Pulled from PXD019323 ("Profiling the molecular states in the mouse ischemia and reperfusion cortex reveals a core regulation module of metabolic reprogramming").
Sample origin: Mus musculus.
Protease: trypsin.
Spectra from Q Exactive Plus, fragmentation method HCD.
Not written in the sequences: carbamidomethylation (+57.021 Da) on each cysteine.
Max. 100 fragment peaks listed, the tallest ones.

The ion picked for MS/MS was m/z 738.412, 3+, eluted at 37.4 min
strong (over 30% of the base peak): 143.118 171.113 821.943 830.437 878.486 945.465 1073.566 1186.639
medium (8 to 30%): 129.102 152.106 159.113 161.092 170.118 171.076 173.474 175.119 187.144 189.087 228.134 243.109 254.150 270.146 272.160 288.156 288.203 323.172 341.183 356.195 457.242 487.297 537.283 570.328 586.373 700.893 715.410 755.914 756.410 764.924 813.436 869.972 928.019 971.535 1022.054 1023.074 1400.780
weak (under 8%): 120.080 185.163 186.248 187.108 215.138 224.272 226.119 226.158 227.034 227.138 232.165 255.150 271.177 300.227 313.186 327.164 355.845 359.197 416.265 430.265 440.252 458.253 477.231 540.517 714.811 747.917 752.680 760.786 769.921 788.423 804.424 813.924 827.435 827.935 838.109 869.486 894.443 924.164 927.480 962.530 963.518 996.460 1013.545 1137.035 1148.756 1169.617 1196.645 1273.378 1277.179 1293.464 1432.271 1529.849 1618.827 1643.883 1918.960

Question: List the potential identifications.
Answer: GLTSVINQK(+86.04)LKDDEVAQLR (90%)

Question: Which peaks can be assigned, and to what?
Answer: 143.118 a2, 1073.566 y9, 945.465 y8, 1186.639 y10, 878.486 y14 2+, 171.113 b2, 821.943 y13 2+, 830.437 y7, 971.535 y16 2+, 487.297 y4, 715.410 y6, 175.119 y1, 270.146 int TSV-H2O, 1400.780 y11, 586.373 y5, 756.410 y12-NH3 2+, 700.893 y11 2+, 457.242 int NQK(+86.04), 341.183 b4-H2O, 928.019 y15 2+, 171.076 int TS-H2O, 187.144 int LT-CO, 272.160 b3, 813.436 b8, 228.134 int IN, 764.924 y12 2+, 1022.054 y17 2+, 570.328 int INQK(+86.04), 356.195 int INQ, 537.283 y9 2+, 869.972 y14-NH3 2+, 755.914 y12-H2O 2+, 254.150 b3-H2O, 189.087 int TS, 243.109 int NQ, 159.113 int SV-CO, 161.092 int TS-CO, 288.156 int TSV, 288.203 y2, 440.252 b5-H2O, 1013.545 y17-NH3 2+, 869.486 y14-H2O 2+, 187.108 int SV, 458.253 b5, 962.530 y16-H2O 2+, 313.186 int AQL, 963.518 b17 2+, 416.265 y3, 215.138 int LT, 1169.617 y10-NH3, 359.197 b4, 430.265 a5, 271.177 y2-NH3